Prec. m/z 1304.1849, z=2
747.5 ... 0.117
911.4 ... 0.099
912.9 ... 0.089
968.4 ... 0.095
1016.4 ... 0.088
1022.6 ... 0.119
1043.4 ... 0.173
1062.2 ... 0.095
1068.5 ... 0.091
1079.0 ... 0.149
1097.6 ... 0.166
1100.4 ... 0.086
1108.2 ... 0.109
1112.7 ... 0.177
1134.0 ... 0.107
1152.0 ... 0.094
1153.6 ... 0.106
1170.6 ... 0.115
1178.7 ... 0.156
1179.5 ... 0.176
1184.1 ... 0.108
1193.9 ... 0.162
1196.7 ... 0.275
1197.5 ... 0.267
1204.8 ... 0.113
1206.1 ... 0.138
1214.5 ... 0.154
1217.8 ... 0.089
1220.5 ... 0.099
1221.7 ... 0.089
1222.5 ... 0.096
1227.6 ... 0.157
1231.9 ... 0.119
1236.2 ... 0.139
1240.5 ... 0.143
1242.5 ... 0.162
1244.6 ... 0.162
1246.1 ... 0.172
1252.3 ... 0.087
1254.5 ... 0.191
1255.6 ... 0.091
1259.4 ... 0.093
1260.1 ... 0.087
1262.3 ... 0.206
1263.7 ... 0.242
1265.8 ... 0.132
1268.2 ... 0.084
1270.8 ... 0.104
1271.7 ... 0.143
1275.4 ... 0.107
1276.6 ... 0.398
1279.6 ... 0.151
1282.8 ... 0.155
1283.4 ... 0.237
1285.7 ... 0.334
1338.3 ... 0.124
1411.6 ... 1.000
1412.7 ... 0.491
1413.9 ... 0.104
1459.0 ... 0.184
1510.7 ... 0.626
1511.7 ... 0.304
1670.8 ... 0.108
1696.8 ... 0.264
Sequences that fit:
#1 GAIVNIGSGAASVVPSDPLYSVYAATK | 90%
PTMs: none
Formula: C117H187N29O38
Monoisotopic mass: 2606.3592 Da
Mass error: -1.5 ppm
Explained intensity: 39%
Backbone bonds with an ion: 5 of 26
Precursor neutral mass: 2606.355 Da
Fragment annotation: b11 at 911.4, b13 at 1097.6, y10 at 1112.7, b14-18 at 1178.7, b14-17 at 1179.5, b14 at 1196.7, y11 at 1227.6, b15-17 at 1276.6, y13 at 1411.6, y13 M+1 at 1412.7, y14 at 1510.7, y14 M+1 at 1511.7, y16 at 1696.8

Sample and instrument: Enzyme: trypsin. Note that fragmentation was by CID. Fragment m/z values are accurate only to about 0.5.